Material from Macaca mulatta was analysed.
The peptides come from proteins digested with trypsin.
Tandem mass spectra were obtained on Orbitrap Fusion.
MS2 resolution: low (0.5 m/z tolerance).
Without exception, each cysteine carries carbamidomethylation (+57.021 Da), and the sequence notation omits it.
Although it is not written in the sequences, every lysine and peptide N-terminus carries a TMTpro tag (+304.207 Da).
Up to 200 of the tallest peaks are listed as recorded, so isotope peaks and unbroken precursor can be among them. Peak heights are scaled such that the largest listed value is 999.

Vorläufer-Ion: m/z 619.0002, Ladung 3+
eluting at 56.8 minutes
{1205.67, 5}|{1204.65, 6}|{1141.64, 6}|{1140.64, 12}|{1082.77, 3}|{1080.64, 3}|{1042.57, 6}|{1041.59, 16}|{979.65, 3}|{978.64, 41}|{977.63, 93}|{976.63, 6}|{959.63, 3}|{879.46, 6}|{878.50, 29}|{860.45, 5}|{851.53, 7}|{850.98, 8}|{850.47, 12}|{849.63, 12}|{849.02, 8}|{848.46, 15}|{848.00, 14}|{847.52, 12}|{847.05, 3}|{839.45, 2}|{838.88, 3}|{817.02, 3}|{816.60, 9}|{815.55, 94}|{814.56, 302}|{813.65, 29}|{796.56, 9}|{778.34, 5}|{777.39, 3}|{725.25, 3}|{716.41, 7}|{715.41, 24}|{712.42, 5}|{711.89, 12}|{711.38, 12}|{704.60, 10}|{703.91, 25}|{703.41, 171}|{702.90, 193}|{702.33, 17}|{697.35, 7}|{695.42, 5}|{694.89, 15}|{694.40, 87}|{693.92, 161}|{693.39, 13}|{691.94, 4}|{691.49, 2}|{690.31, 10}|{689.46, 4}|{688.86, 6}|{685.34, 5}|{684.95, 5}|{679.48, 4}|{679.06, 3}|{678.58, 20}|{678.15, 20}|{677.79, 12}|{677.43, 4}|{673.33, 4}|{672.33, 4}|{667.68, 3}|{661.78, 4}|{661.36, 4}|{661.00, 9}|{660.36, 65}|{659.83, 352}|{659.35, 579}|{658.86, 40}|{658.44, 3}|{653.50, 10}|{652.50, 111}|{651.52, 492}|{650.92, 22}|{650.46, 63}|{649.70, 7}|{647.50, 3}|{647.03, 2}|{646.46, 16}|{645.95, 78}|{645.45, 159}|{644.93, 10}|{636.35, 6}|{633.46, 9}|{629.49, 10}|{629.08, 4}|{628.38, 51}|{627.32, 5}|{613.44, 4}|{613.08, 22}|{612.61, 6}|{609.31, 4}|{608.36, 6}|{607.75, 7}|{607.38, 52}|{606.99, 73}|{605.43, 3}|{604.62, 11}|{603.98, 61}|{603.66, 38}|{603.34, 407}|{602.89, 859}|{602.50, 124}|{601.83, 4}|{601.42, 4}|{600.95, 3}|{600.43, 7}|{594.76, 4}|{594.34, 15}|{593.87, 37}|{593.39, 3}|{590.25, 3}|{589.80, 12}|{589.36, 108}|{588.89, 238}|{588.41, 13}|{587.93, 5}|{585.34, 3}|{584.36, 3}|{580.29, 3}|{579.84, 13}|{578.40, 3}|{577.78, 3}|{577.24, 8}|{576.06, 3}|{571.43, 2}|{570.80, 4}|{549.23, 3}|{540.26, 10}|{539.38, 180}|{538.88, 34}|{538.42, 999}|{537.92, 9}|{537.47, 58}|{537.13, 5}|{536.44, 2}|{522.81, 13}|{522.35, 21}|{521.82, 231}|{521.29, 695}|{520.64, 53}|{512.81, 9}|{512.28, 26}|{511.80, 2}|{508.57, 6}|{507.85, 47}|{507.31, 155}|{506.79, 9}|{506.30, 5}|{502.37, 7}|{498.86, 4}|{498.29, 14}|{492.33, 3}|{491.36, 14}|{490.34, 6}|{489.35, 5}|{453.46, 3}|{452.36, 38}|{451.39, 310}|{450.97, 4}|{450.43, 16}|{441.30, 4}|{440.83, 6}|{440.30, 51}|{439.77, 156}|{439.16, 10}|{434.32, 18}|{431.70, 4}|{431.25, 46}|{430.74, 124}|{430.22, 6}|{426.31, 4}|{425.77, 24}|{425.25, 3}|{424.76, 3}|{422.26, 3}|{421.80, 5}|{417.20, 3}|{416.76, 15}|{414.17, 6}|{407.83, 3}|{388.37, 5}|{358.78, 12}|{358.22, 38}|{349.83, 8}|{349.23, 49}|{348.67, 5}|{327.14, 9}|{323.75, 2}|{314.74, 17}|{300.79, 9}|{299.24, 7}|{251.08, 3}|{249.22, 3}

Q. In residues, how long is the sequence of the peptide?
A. 10 residues long.

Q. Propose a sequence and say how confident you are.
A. EGHSYYYISK, 0.99

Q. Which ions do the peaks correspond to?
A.
b4++	358.22
b5-H2O++	430.74
b5++	439.77
y1	451.39
y1 iso1	452.36
b6-H2O++	512.28
b6++	521.29
y2	538.42
b7-H2O++	593.87
b7++	602.89
parent-H2O+++	613.08
b3	628.38
b8-H2O++	650.46
y3	651.52
y3 iso1	652.50
b8++	659.35
b9-H2O++	693.92
b4	715.41
b4 iso1	716.41
y4	814.56
y4 iso1	815.55
b5	878.50
b5 iso1	879.46
y5	977.63
y5 iso1	978.64

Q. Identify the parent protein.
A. Ephrin-A1 (EFNA1, A0A5F8AJF3), residues 122 to 131 (other genes whose proteins hold it: 1).

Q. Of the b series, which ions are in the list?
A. b3, b4, b5, b6, b7 and b8.

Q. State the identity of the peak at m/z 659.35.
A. The ion at m/z 659.35 is b8++, corresponding to the first 8 residues (EGHSYYYI), charge 2+.